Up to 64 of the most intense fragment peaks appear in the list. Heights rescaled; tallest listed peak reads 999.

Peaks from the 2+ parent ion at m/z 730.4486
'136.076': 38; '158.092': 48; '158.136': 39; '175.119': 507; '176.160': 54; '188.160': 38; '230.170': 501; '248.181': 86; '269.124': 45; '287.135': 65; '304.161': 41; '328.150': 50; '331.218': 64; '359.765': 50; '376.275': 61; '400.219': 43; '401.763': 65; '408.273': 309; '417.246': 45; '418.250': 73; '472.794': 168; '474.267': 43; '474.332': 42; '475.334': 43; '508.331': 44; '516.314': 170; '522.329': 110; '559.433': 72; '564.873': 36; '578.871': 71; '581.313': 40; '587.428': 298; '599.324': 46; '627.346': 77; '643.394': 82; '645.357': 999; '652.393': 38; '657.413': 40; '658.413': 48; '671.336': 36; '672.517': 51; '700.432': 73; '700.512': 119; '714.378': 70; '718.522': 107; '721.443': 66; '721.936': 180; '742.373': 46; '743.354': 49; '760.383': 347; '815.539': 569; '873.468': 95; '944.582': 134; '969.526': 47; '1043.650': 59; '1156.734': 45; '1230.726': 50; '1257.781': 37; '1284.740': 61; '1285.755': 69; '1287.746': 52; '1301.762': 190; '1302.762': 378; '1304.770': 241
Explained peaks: y5 at 645.357; b3 at 815.539; y1 at 175.119; cleaved tag at 230.170; y6 at 760.383; b1 at 587.428; precursor-NH3^2+ at 721.936; y4 at 516.314; b4^2+ at 472.794; b4 at 944.582; b2 at 700.512; b5^2+ at 522.329; y7 at 873.468; b7^2+ at 643.394; y5-H2O at 627.346; a1 at 559.433; b6^2+ at 578.871; precursor-H2O^2+ at 721.443; y2-NH3 at 287.135; b5 at 1043.650; a2 at 672.517; y6-NH3 at 743.354; y1-NH3 at 158.092; y6-H2O at 742.373; y3 at 417.246; b6 at 1156.734; y3-NH3 at 400.219; y2 at 304.161
What it could be:
1) (tmt)-K(tmt)LDEVIER (99%)
Mods: a TMT 6/10/11-plex tag on the N-terminus and a TMT 6/10/11-plex tag on K1; Monoisotopic mass: 1458.8812 Da; Precursor mass error: +1.0 ppm; Bonds covered: 7 of 7; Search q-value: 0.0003; Residues the ladder does not order: none

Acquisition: Taxon: Drosophila melanogaster. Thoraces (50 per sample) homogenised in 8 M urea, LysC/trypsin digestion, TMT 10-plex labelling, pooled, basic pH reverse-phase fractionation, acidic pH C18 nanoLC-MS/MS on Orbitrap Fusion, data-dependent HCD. Recorded for this sample: run type: fraction series; strain: w1118; material: thorax (skeletal muscle), male; mixed conditions: age 1 week and 8 weeks; fraction: 13. Peptides were produced with trypsin as the protease. Instrument: Orbitrap Fusion; fragmentation: HCD.